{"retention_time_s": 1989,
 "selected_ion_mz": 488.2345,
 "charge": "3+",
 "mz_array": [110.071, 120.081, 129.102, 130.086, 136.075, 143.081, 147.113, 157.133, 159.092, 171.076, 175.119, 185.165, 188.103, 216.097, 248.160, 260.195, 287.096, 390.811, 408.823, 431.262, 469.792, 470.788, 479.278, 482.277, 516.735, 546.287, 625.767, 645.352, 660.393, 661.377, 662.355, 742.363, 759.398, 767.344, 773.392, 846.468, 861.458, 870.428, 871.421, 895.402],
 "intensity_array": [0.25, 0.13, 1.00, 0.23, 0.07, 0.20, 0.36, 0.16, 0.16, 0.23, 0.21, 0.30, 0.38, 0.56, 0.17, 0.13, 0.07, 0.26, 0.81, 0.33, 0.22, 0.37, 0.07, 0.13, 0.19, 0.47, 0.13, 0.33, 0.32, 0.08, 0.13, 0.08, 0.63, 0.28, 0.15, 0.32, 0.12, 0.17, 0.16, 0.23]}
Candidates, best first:
#1 IVSMHQWNYER [0.99]
Molecular formula: C65H95N19O18S
Monoisotopic mass: 1461.6823 Da
Mass error: -0.4 ppm
Bond coverage: 5 of 10
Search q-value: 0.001
From protein: Pre-mRNA-splicing factor RSE1 (RSE1, Q04693)
Neutral mass: 1461.682 Da
Order taken from the database: I1-V2, S3-M4, W7-E10
Explained peaks: 175.119: y(1)+ | 767.344: y(5)+ | 895.402: y(6)+ | 516.735: y(7)++ | 625.767: y(9)++ | 185.165: a(2)+ | 110.071: imm(H) | 136.075: imm(Y) | 159.092: imm(W)

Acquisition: organism=Saccharomyces cerevisiae. The sample: strain: BY4741; material: cells; genotype: NAT3-protein A tagged; treatment: bait Nat3p (NatB); extract: IgG affinity purification of translating ribosomes (sel-TRAP). Cleaved with trypsin. Precursors were fragmented using HCD; instrument: Q Exactive.